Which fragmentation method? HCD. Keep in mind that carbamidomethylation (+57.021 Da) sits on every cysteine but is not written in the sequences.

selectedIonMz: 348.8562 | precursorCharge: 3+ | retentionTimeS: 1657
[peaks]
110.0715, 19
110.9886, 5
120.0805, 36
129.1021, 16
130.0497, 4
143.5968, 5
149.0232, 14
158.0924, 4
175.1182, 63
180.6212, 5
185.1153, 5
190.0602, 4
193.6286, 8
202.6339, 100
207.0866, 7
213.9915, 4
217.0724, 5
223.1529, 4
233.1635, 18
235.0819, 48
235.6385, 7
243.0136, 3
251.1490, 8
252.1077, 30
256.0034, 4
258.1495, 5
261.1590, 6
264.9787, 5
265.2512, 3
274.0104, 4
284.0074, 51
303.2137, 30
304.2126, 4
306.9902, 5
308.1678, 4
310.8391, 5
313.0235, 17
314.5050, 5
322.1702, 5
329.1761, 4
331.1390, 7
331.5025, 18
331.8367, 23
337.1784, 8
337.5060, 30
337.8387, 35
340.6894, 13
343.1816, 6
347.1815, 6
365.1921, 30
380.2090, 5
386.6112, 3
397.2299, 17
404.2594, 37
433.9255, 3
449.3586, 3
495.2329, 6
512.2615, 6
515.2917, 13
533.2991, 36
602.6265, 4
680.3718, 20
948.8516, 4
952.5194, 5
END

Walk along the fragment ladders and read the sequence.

The precursor at m/z 348.8562 with charge 3+ has a neutral mass of 1043.547 Da.

y ladder as read from the C-terminus, with water plus a proton (19.018) as the base:
y1 175.1182: +156.1004 = R
y2 303.2137: +128.0955 = K
y3 404.2594: +101.0457 = T
y4 533.2991: +129.0397 = E
y5 680.3718: +147.0727 = F
Going from the last y ion to the whole peptide (MH+): 364.18 = a gap that this step does not resolve

b series, reading in from the N-terminus, initial value a proton (1.007):
b2 252.1077: +251.1004 = possibly H + N
b3 365.1921: +113.0844 = L/I
b4 512.2615: +147.0694 = F

The steps fix {251.1004}LFETKR, where a mass stands for residues that they leave open. Any L could be I.

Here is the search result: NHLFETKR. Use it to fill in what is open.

NH weighs 251.102, for the gap of 251.1004.
Peptide mass: 1043.551 Da (calculated).

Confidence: 0.99
Assignments: 175.1182 y1, 303.2137 y2, 404.2594 y3, 202.6339 y3++, 533.2991 y4, 680.3718 y5, 340.6894 y5++, 397.2299 y6++, 252.1077 b2, 365.1921 b3, 512.2615 b4, 158.0924 y1-NH3, 143.5968 y2-NH3++, 193.6286 y3-H2O++, 515.2917 y4-H2O, 258.1495 y4-H2O++, 235.0819 b2-NH3, 347.1815 b3-H2O, 495.2329 b4-NH3, 343.1816 parent-NH3+++, 223.1529 internal HL-CO, 233.1635 internal LF-CO, 251.1490 internal HL, 261.1590 internal LF, 110.0715 imm H, 120.0805 imm F